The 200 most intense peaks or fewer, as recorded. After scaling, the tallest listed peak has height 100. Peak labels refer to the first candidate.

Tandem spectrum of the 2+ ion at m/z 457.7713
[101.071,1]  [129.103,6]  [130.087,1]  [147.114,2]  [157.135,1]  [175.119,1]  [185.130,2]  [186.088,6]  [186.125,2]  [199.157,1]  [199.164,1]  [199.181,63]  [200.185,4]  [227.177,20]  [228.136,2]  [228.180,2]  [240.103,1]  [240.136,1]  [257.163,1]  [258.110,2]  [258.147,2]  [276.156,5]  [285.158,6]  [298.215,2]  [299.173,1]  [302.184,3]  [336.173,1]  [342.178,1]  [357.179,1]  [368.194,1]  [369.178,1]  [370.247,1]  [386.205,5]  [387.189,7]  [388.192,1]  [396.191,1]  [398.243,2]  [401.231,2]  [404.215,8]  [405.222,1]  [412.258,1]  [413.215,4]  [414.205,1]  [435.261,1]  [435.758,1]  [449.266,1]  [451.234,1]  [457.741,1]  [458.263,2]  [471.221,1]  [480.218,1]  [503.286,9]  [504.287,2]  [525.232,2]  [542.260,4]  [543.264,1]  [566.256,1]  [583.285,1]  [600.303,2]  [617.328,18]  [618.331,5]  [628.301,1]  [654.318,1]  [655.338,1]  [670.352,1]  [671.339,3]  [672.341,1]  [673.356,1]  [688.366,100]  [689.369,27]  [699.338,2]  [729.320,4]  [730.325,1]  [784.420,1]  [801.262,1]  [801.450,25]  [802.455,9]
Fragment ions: 147.114 -> y1+ +K, 276.156 -> y2+ +E, 404.215 -> y3+ +Q, 503.286 -> y4+ +V, 617.328 -> y5+ +N, 688.366 -> y6+ +A, 801.450 -> y7+ +L, 401.231 -> y7++, 227.177 -> b2+ +LL, 298.215 -> b3+ +A, 412.258 -> b4+ +N, 129.103 -> y1-H2O+, 130.087 -> y1-NH3+, 258.147 -> y2-H2O+, 386.205 -> y3-H2O+, 387.189 -> y3-NH3+, 600.303 -> y5-NH3+, 670.352 -> y6-H2O+, 671.339 -> y6-NH3+, 336.173 -> y6-NH3++, 784.420 -> y7-NH3+, 199.181 -> a2+, 157.135 -> internal LA-CO, 185.130 -> internal LA, 186.088 -> internal AN, 228.136 -> internal VQ, 258.110 -> internal QE, 285.158 -> internal ANV, 299.173 -> internal LAN, 342.178 -> internal NVQ, 357.179 -> internal VQE, 398.243 -> internal LANV, 413.215 -> internal ANVQ, 471.221 -> internal NVQE, 101.071 -> imm. Q, 200.185 -> a2+ 13C, 228.180 -> b2+ 13C, 388.192 -> y3-NH3+ 13C, 405.222 -> y3+ 13C, 504.287 -> y4+ 13C, 618.331 -> y5+ 13C, 672.341 -> y6-NH3+ 13C, 689.369 -> y6+ 13C, 802.455 -> y7+ 13C
Proposed peptide: LLANVQEK [secure]
Mods: none; Molecular formula: C40H71N11O13; Calculated mass: 913.5233 Da; Explained intensity: 90%; Organism: Acididesulfobacillus acetoxydans; Neutral mass: 913.528 Da; Stretches of unproven order: none

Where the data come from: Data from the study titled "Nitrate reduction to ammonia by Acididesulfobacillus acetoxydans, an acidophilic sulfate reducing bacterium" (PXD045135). Species of origin: Acididesulfobacillus acetoxydans. Recorded for this sample: strain: DSM 29876; material: cells; medium: anoxic basal medium with glycerol and yeast extract; time: mid-exponential phase; treatment: nitrate as electron acceptor (20 mM nitrate). The protein sample was treated with trypsin for digestion. Fragmentation by HCD; spectra measured on Orbitrap Exploris 480.